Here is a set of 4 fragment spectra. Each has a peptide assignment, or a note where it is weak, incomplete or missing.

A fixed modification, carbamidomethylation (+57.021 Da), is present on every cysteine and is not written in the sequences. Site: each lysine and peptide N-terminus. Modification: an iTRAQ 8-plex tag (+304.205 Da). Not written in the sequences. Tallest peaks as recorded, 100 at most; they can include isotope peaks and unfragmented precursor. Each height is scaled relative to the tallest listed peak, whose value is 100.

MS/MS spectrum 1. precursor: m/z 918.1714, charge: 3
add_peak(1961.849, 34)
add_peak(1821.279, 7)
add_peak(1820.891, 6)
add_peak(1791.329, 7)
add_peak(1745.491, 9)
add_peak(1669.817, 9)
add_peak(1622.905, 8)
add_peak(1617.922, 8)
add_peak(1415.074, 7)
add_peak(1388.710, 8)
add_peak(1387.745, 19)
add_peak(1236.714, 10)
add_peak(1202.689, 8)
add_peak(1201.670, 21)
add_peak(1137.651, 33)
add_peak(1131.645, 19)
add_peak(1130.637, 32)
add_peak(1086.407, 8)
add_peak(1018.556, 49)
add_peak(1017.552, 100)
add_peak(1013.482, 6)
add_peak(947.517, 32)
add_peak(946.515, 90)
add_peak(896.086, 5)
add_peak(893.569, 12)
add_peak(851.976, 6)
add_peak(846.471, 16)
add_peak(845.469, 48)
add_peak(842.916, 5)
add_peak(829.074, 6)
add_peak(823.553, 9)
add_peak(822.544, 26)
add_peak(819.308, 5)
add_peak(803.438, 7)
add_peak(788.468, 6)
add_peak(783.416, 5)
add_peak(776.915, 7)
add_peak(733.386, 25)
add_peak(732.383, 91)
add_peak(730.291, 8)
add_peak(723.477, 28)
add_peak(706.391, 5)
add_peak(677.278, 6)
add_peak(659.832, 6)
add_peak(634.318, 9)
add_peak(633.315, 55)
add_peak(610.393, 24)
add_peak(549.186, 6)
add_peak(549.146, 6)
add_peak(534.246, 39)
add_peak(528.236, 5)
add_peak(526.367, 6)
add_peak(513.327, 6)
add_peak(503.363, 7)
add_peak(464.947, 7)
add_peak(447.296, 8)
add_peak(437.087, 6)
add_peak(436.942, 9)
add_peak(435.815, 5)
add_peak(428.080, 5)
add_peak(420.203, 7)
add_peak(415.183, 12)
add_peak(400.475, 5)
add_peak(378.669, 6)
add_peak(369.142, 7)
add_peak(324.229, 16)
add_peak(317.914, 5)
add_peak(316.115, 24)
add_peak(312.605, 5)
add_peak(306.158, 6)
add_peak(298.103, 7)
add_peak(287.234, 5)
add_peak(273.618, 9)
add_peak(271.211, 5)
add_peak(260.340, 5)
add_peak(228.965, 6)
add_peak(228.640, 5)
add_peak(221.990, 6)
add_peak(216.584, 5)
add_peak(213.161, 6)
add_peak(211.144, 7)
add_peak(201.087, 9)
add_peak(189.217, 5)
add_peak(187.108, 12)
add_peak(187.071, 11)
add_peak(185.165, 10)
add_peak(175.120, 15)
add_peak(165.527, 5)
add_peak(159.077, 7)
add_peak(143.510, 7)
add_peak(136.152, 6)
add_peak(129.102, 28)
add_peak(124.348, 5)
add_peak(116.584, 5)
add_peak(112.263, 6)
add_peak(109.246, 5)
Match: not identified

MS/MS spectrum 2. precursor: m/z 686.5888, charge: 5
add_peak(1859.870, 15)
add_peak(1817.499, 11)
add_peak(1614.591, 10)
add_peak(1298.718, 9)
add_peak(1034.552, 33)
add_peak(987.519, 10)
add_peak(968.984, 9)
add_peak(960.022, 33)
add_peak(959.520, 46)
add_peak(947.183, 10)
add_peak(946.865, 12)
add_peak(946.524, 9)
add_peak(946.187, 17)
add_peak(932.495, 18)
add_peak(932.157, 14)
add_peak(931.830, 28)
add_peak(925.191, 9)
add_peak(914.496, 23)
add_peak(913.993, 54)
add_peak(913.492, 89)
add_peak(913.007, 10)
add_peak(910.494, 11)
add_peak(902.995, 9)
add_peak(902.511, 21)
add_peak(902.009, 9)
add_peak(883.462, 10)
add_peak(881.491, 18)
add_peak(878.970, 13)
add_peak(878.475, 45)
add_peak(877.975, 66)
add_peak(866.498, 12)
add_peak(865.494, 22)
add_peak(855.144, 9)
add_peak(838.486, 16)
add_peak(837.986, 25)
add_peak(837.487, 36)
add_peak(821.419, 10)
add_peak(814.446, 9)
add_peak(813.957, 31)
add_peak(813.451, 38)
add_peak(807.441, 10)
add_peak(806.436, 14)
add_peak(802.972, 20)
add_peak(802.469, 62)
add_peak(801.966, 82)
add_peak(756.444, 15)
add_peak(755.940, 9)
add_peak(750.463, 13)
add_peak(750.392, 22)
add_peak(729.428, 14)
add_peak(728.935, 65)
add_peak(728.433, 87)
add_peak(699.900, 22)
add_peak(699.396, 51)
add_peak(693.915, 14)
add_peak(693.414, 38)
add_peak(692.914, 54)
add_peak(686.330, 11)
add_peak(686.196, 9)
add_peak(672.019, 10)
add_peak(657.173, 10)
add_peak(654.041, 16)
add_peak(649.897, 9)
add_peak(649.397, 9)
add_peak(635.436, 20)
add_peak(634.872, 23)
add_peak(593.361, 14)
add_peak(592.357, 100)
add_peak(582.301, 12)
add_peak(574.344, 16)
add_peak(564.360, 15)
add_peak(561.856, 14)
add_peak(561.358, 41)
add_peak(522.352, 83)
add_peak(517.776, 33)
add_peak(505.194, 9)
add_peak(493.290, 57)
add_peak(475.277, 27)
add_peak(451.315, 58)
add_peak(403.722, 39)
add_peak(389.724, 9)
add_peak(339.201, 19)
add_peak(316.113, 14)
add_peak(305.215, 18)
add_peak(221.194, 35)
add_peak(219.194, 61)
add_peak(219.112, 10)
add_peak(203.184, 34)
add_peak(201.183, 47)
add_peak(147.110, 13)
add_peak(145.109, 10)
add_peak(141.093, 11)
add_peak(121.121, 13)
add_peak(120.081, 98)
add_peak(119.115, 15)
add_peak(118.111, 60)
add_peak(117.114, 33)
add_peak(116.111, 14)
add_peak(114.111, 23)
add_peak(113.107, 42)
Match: STVPKM(+15.99)ELDEAFASKDDIAK selected as M+1
Reliability: almost certain, 98%
Molecular formula: C123[13C]28H251N35[15N]4O47S
Calculated monoisotopic mass: 3426.8991 Da
Intensity explained: 77%
Assigned peaks: reporter at 113.107, reporter at 114.111, reporter at 116.111, reporter at 117.114, reporter at 118.111, reporter at 119.115, reporter at 121.121, internal-AF at 219.112, whole tag at 305.215, internal-DEA at 316.113, y1 at 451.315, b2-18 at 475.277, b2 at 493.290, internal-M(+15.99)ELD at 505.194, y2 at 522.352, b5(2+) at 561.358, b5(2+) M+1 at 561.856, a3 at 564.360, b3-18 at 574.344, b3 at 592.357, b3 M+1 at 593.361, b6(2+) at 634.872, y3 at 635.436, y6(2+) at 649.397, y6(2+) M+1 at 649.897, y7(2+) at 692.914, y7(2+) M+1 at 693.414, y7(2+) M+2 at 693.915, b7(2+) at 699.396, b7(2+) M+1 at 699.900, y8(2+) at 728.433, y8(2+) M+1 at 728.935, y8(2+) M+2 at 729.428, internal-SKDD at 750.392, y4 at 750.463, b8(2+) at 755.940, b8(2+) M+1 at 756.444, y9(2+) at 801.966, y9(2+) M+1 at 802.469, y9(2+) M+2 at 802.972, internal-PKM(+15.99)E at 806.436, internal-PKM(+15.99)E M+1 at 807.441, b9(2+) at 813.451, b9(2+) M+1 at 813.957, b9(2+) M+2 at 814.446, y10(2+) at 837.487, y10(2+) M+1 at 837.986, y10(2+) M+2 at 838.486, b15(3+) at 855.144, y5 at 865.494, y5 M+1 at 866.498, b10(2+) at 877.975, b10(2+) M+1 at 878.475, b10(2+) M+2 at 878.970, y11(2+) at 902.009, y11(2+) M+1 at 902.511, b11(2+) at 913.492, b11(2+) M+1 at 913.993, b11(2+) M+2 at 914.496, b17(3+) at 931.830, b17(3+) M+1 at 932.157, b17(3+) M+2 at 932.495, y17(3+) at 946.187, y17(3+) M+1 at 946.524, y17(3+) M+2 at 946.865, y12(2+) at 959.520, y12(2+) M+1 at 960.022, internal-PKM(+15.99)ELD at 1034.552

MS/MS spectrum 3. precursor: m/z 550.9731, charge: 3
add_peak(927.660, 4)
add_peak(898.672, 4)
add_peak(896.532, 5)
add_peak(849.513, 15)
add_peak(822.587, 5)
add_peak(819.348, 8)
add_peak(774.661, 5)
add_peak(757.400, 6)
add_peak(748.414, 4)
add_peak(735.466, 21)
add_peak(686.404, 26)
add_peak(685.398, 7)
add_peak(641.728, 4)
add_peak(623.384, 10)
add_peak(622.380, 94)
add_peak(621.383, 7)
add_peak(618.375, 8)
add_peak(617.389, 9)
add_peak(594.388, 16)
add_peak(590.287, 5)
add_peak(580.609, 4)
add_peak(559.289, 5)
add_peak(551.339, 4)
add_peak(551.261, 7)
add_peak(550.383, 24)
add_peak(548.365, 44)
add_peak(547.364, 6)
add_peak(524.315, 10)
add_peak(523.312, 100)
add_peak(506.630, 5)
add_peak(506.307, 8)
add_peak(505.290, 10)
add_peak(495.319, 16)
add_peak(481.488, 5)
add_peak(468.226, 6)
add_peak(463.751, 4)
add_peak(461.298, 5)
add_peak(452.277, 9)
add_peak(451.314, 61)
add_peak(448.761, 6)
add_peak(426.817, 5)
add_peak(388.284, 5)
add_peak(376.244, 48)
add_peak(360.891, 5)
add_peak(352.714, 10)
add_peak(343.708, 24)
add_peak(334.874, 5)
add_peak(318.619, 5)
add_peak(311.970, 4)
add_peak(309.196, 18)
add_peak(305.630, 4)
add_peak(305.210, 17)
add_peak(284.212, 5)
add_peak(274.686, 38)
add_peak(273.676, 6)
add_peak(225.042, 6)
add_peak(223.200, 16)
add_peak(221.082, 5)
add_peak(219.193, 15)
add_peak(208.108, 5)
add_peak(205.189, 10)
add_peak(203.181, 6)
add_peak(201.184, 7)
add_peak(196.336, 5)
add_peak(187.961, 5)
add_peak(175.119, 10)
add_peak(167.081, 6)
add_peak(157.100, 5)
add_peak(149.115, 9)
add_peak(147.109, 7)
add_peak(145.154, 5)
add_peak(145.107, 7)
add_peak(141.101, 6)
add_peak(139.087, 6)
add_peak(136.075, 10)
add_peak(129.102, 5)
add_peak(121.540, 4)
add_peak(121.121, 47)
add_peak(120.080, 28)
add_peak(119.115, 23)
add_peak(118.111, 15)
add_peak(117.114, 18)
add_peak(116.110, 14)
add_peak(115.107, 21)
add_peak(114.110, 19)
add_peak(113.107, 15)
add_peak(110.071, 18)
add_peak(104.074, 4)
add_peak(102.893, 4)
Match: AFVLNSS(+79.97)PK
Reliability: almost certain, 98%
Molecular formula: C58[13C]14H120N17[15N]2O22P
Calculated monoisotopic mass: 1649.9003 Da
Mass error: -1.7 ppm
Intensity explained: 58%
Assigned peaks: reporter at 113.107, reporter at 114.110, reporter at 115.107, reporter at 116.110, reporter at 117.114, reporter at 118.111, reporter at 119.115, reporter at 121.121, y2(2+) at 274.686, whole tag at 305.210, y3-98(2+) at 309.196, y4-98(2+) at 352.714, b1 at 376.244, y1 at 451.314, a2 at 495.319, b2 at 523.312, b2 M+1 at 524.315, y2 at 548.365, a3 at 594.388, y3-98 at 617.389, b3 at 622.380, b3 M+1 at 623.384, b4 at 735.466

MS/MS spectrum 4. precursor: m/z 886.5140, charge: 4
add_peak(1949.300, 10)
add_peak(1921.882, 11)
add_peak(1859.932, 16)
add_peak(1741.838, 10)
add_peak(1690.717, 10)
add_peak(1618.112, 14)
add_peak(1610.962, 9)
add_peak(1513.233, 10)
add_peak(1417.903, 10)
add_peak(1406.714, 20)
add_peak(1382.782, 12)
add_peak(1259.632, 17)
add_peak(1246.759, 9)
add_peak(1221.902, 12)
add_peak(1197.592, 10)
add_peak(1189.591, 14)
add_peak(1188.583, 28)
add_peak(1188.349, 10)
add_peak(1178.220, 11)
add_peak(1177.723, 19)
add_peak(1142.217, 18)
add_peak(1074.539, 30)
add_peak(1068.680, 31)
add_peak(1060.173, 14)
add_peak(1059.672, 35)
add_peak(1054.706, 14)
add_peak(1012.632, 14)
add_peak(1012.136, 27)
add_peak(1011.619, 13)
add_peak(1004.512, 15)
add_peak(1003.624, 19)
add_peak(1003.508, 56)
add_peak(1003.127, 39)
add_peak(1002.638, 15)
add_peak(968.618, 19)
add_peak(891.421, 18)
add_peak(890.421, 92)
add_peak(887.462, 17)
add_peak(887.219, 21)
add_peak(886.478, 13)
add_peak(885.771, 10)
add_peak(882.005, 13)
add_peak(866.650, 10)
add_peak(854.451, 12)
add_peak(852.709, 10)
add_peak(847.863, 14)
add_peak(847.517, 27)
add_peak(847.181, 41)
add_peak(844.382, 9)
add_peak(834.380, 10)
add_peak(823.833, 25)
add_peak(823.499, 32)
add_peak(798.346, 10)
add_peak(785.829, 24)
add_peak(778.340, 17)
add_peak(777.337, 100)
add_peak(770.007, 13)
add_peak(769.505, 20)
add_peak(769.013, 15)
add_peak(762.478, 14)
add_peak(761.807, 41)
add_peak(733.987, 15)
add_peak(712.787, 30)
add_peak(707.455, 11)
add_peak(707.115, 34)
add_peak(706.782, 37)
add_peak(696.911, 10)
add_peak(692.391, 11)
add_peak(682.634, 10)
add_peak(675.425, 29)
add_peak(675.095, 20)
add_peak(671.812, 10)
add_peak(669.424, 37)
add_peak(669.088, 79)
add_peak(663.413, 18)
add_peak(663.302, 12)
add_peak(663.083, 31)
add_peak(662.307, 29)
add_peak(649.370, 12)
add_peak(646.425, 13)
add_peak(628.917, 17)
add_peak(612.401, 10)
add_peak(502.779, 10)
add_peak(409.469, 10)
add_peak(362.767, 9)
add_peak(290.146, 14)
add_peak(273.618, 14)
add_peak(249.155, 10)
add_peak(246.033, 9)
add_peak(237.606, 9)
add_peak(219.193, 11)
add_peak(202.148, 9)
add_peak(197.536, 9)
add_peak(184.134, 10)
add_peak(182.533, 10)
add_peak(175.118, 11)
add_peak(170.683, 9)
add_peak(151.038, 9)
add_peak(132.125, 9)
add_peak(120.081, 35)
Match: SKKPIAPSLTSIFANALIDAATEDR selected as M+1
Reliability: almost certain, 99%
Molecular formula: C137[13C]21H265N40[15N]3O47
Calculated monoisotopic mass: 3541.0284 Da
Intensity explained: 55%
Assigned peaks: y1 at 175.118, y2 at 290.146, b9(3+) at 612.401, b3(2+) at 628.917, y6 at 662.307, y6 M+1 at 663.302, b11(3+) at 675.095, b11(3+) M+1 at 675.425, b12(3+) at 712.787, b5(2+) at 733.987, b13(3+) at 761.807, b6(2+) at 769.505, b6(2+) M+1 at 770.007, y7 at 777.337, y7 M+1 at 778.340, b15(3+) at 823.499, b15(3+) M+1 at 823.833, b16(3+) at 847.181, b16(3+) M+1 at 847.517, b16(3+) M+2 at 847.863, p-17(4+) at 882.005, y8 at 890.421, y8 M+1 at 891.421, b10(2+) at 968.618, b11-18(2+) at 1003.127, y9 at 1003.508, b11-18(2+) M+1 at 1003.624, y9 M+1 at 1004.512, b11(2+) at 1012.136, b11(2+) M+1 at 1012.632, b12-18(2+) at 1059.672, b12-18(2+) M+1 at 1060.173, b12(2+) at 1068.680, y10 at 1074.539, b13(2+) at 1142.217, b14(2+) at 1177.723, b14(2+) M+1 at 1178.220, y11 at 1188.583, y11 M+1 at 1189.591, y12 at 1259.632, y13 at 1406.714

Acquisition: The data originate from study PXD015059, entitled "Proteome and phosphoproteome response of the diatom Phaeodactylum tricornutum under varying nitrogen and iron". The origin of the sample is Phaeodactylum tricornutum. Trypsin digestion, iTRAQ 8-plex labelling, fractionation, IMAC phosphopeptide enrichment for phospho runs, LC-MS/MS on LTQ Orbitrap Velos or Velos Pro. What were the spectra measured on? LTQ Orbitrap Velos.